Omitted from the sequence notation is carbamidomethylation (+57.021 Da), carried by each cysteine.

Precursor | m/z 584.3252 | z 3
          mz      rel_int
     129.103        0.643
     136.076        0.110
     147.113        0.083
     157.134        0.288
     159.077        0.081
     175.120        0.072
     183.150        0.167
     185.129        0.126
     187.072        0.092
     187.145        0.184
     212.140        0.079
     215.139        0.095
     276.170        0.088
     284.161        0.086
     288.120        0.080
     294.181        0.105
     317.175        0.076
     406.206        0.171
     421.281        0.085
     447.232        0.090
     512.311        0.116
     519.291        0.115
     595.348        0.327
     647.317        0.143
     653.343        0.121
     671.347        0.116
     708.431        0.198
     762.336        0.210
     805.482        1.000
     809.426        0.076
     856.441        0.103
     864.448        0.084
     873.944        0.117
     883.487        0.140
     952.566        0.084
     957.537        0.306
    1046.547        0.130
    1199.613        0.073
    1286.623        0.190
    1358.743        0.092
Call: M(+15.99)KFTFKFPISTLFK
Probability correct: 90%
Modified residues: oxidation on M1; Elemental formula: C87H131N17O19S; Precursor error: +0.6 ppm; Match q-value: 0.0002; Protein: Uncharacterized protein (CAALFM_C202310WA, A0A1D8PGJ9); Organism: Candida albicans; Residues whose order the peaks leave open: M1-F7, S10-L12
Ion assignments: y1-H2O = 129.103 | y1 = 147.113 | b2-CH4SO = 212.140 | y2-H2O = 276.170 | y2 = 294.181 | internal PISTL = 512.311 | y5 = 595.348 | y6 = 708.431 | y7 = 805.482

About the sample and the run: The sample was taken from Candida albicans. Experimental condition: strain: T0; genotype: wild type; material: cells; medium: YPD; time: exponential phase (OD 1.0-1.5). The enzyme used for digestion was trypsin. The spectra were recorded on Q Exactive.